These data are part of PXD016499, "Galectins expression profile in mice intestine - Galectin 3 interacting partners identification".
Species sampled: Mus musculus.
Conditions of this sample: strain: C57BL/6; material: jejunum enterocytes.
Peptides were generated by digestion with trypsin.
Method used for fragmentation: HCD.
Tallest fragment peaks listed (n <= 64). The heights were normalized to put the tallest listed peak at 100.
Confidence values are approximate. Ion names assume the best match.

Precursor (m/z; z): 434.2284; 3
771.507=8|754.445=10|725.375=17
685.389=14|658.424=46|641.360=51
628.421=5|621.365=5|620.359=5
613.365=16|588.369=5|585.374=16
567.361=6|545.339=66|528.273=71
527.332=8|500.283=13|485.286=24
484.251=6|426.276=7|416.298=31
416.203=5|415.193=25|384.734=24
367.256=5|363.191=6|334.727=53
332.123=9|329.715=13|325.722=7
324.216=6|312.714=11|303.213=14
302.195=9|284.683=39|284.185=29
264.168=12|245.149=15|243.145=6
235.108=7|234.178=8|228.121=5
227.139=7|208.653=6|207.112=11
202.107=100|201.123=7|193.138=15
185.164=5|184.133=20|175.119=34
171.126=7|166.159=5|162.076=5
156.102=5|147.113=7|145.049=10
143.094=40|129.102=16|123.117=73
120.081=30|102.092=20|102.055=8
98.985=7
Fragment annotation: {"120.08": "F immonium", "129.10": "y1-H2O", "147.11": "y1", "201.12": "a2", "202.11": "y3-NH3^2", "363.19": "y6^2", "528.27": "y9-NH3^2", "725.38": "y6"}
Assignment: LDSFLPAHLC[Carbamidomethyl]K
Match confidence: 60%
Runners-up: n/a
Observed mass: 1299.663 Da